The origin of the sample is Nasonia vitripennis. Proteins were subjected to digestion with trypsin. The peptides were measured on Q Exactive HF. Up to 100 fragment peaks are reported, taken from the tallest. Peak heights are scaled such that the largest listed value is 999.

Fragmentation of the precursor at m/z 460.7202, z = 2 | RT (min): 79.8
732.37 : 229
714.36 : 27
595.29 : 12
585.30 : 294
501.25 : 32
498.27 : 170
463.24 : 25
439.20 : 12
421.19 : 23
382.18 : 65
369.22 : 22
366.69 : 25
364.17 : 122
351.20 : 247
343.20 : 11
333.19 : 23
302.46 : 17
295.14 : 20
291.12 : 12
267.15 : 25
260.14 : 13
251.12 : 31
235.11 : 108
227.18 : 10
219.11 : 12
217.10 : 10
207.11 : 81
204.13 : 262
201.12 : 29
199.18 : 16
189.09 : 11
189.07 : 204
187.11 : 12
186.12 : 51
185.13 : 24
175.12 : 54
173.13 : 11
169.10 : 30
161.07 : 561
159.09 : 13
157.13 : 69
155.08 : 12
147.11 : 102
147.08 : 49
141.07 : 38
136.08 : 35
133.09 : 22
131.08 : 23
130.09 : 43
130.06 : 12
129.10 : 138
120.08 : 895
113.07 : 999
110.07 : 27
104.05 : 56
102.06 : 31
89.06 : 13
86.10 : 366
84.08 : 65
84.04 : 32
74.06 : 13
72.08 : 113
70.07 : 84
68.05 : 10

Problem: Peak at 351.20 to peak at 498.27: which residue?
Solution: The peaks are 147.07 apart, matching phenylalanine (F) with residue mass 147.07.

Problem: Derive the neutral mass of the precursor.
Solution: Computed: 919.426 Da. Method: (m/z − 1.00728) × 2.

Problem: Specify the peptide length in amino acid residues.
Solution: 8 residues in total.

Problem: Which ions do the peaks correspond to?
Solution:
120.08	immonium F
161.07	a2+
585.30	y5+
204.13	y2+
351.20	y3+
732.37	y6+
189.07	b2+
498.27	y4+
129.10	y1-H2O+
364.17	FSF-H2O internal
235.11	FS internal
147.11	y1+
207.11	FS-CO internal
84.08	immonium K-NH3
382.18	FSF internal
104.05	immonium M
186.12	y2-H2O+
130.09	y1-NH3+
714.36	y6-H2O+
366.69	y6++
267.15	FF-CO internal
333.19	y3-H2O+
295.14	FF internal
187.11	y2-NH3+
439.20	SFFG internal
217.10	FS-H2O internal

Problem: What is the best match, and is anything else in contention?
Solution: GMFSFFGK (confident)

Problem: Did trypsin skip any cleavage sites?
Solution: Missed cleavages: none.

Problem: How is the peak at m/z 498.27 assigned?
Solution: The peak at m/z 498.27 is the ion y4+, which here means the last 4 residues (FFGK), charge 1+.

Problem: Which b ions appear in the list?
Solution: b2.

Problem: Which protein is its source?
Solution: Microtubule-associated protein futsch (A0A7M7HGD8), residues 1260 to 1267 (shared; other genes: 1).